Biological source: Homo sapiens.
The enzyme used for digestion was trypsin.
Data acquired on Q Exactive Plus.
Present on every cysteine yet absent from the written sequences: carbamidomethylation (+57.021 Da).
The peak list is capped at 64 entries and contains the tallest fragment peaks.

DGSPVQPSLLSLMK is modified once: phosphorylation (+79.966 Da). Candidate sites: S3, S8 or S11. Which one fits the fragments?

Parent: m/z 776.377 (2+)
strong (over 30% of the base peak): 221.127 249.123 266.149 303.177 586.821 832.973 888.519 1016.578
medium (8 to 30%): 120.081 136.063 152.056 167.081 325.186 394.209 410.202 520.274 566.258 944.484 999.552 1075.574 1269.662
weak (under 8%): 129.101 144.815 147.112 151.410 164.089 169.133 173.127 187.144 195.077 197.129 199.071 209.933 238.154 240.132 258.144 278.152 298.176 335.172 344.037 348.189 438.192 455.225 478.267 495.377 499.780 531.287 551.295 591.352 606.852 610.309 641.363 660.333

Evidence: y11++ at 606.852, y8+ at 888.519 and y9+ at 1016.578. Fits S3. Does not fit S8. Looking at y4+ at 478.267, y8+ at 888.519 and y9+ at 1016.578, the match is with S3, not with S11. Site assignment: S3 (DGS[Phospho]PVQPSLLSLMK).

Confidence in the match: secure, 99%
Annotated peaks: y1+ = 147.112, y2+ = 278.152, y4+ = 478.267, y5+ = 591.352, y8+ = 888.519, y9+ = 1016.578, y11++ = 606.852, y1-H2O+ = 129.101, y9-NH3+ = 999.552, y12-H3PO4++ = 641.363, b6-H3PO4+ = 566.258, int(PSL) = 298.176, int(PVQ) = 325.186